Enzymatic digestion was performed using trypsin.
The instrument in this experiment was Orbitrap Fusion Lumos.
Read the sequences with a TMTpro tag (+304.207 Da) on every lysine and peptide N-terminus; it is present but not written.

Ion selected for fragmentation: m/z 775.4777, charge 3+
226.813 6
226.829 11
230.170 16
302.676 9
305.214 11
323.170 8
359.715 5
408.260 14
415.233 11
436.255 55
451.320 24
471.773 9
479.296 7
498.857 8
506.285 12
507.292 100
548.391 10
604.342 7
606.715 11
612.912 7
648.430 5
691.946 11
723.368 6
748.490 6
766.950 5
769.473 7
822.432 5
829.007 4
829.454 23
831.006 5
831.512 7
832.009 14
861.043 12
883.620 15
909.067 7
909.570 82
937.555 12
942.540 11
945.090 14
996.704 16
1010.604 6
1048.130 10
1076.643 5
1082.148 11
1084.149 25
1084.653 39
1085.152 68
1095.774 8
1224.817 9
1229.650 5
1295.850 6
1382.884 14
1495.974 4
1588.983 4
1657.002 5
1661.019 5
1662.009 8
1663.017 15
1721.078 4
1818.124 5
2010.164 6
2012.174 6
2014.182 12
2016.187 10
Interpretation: MAPPQISAEVLKK
ID confidence: 0.99
Next best: none found
Elemental formula: C87[13C]21H185N19[15N]6O27S
Precursor mass error: -0.3 ppm
Intensity explained: 59%
Bond coverage: 11 of 12
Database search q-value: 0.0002
Fragment ions:
- b2, 507.292
- y11++, 909.570
- b1, 436.255
- y1, 451.320
- b5, 829.454
- y3, 996.704
- y2, 883.620
- y7, 1382.884
- a1, 408.260
- y12++, 945.090
- y10++, 861.043
- b12++, 937.555
- cleaved tag, 305.214
- y7++, 691.946
- y11+++, 606.715
- b6, 942.540
- y4++, 548.391
- y5, 1224.817
- int(PPQ), 323.170
- y3++, 498.857
- y4, 1095.774
- p-H2O+++, 769.473
- a2, 479.296
- y5++, 612.912
- b3, 604.342
- y8++, 748.490
- y6, 1295.850
- y11, 1818.124
- b9, 1229.650
- y6++, 648.430
- y8, 1495.974
- y10, 1721.078